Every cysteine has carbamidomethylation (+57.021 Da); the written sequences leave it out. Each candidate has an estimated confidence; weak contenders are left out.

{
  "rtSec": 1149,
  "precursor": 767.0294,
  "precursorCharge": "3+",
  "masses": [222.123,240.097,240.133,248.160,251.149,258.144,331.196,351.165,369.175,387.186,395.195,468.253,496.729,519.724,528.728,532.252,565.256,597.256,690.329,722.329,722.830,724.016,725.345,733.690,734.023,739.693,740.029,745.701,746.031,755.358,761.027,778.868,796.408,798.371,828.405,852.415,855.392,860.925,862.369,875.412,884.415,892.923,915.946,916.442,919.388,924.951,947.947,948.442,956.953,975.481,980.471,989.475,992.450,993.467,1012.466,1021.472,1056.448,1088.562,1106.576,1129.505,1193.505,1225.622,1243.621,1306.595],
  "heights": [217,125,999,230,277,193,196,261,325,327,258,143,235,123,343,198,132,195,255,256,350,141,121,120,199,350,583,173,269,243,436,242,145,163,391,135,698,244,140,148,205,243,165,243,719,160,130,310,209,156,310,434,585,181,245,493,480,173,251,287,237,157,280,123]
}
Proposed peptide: EKEQEVIHLHHGSGGEHM[Oxidation]TK - firm
Modifications: oxidation on M18 | Chemical formula: C96H151N31O33S | Calculated monoisotopic mass: 2298.0811 Da | Explained intensity: 80% | Cleavages seen: 15 of 19 | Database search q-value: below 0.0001 | Protein: Hydrogenase expression/formation protein HypE (Fjoh_3902, A5FD00) | Location: 2-21 | Species: Flavobacterium johnsoniae | Precursor neutral mass: 2298.066 Da | Residues the ladder does not order: S13-E16, T19-K20
Annotation: [(240.133, "b2-H2O"), (248.160, "y2"), (251.149, "internal-IH"), (258.144, "b2"), (331.196, "y3-CH4SO"), (369.175, "b3-H2O"), (387.186, "b3"), (395.195, "y3"), (468.253, "y4-CH4SO"), (496.729, "y10-CH4SO^2"), (519.724, "y10-H2O^2"), (528.728, "y10^2"), (532.252, "y4"), (565.256, "y11-CH4SO^2"), (597.256, "y11^2"), (690.329, "y13-CH4SO^2"), (722.329, "y13^2"), (722.830, "y13^2 iso1"), (724.016, "y19^3"), (725.345, "b6-H2O"), (745.701, "parent-CH4SO^3"), (746.031, "parent-CH4SO^3 iso1"), (761.027, "parent-H2O^3"), (778.868, "y14^2"), (796.408, "y15-CH4SO^2"), (798.371, "y8-CH4SO"), (828.405, "y15^2"), (855.392, "y9-CH4SO"), (860.925, "y16-CH4SO^2"), (862.369, "y8"), (875.412, "b16-H2O^2"), (884.415, "b16^2"), (892.923, "y16^2"), (919.388, "y9"), (924.951, "y17-CH4SO^2"), (947.947, "y17-H2O^2"), (948.442, "y17-NH3^2"), (956.953, "y17^2"), (975.481, "b8-H2O"), (989.475, "y18-CH4SO^2"), (992.450, "y10-CH4SO"), (1012.466, "y18-H2O^2"), (1021.472, "y18^2"), (1056.448, "y10"), (1088.562, "b9-H2O"), (1106.576, "b9"), (1129.505, "y11-CH4SO"), (1193.505, "y11"), (1225.622, "b10-H2O"), (1306.595, "y12")]

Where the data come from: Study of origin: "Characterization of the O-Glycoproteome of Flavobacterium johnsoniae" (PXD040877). Origin (species): Flavobacterium johnsoniae UW101. Conditions of this sample: strain: UW101; material: soluble fraction; extract: SDS-PAGE gel bands, trypsin digest. Digest: trypsin. Data acquired on Orbitrap Fusion Lumos.